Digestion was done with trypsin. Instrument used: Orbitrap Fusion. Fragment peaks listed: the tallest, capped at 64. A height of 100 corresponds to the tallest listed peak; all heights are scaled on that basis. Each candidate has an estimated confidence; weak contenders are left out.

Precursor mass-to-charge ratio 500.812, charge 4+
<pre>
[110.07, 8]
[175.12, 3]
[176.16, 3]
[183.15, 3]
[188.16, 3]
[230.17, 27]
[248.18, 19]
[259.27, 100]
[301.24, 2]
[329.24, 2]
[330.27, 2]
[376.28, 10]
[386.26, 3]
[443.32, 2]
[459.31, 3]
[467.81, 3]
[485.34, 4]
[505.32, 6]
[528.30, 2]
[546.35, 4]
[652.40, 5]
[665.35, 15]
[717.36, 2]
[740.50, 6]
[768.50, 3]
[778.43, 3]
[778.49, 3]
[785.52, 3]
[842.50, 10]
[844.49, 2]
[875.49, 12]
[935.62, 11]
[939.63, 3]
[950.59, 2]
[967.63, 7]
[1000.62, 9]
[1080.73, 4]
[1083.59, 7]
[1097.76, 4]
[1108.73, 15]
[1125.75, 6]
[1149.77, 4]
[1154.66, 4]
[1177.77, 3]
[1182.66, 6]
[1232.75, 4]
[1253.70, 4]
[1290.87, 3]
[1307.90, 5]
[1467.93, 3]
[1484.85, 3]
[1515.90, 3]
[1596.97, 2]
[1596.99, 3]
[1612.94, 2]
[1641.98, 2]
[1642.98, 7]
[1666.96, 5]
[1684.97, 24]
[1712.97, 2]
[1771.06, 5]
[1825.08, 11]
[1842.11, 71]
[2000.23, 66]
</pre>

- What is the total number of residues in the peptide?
  11 residues.

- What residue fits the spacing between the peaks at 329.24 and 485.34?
  Between the peaks lies a gap of 156.10, matching arginine (R), for which the residue mass is 156.10.

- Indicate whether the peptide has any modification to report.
  Yes. To be listed: a TMT 6/10/11-plex tag on the N-terminus, a TMT 6/10/11-plex tag on K6, carbamidomethylation on C9 and a TMT 6/10/11-plex tag on K11.

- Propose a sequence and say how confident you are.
  1. [TMT6plex]-VRPSVK[TMT6plex]PIC[Carbamidomethyl]EK[TMT6plex] (confidence 0.99)

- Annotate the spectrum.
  [(230.17, "intact tag"), (301.24, "a1"), (329.24, "b1"), (376.28, "y1"), (485.34, "b2"), (505.32, "y2"), (652.40, "b4-NH3"), (665.35, "y3"), (740.50, "a5"), (768.50, "b5"), (778.43, "y4"), (875.49, "y5"), (1000.62, "precursor++"), (1097.76, "a6"), (1108.73, "b6-NH3"), (1125.75, "b6"), (1232.75, "y6"), (1515.90, "y9"), (2000.23, "precursor")]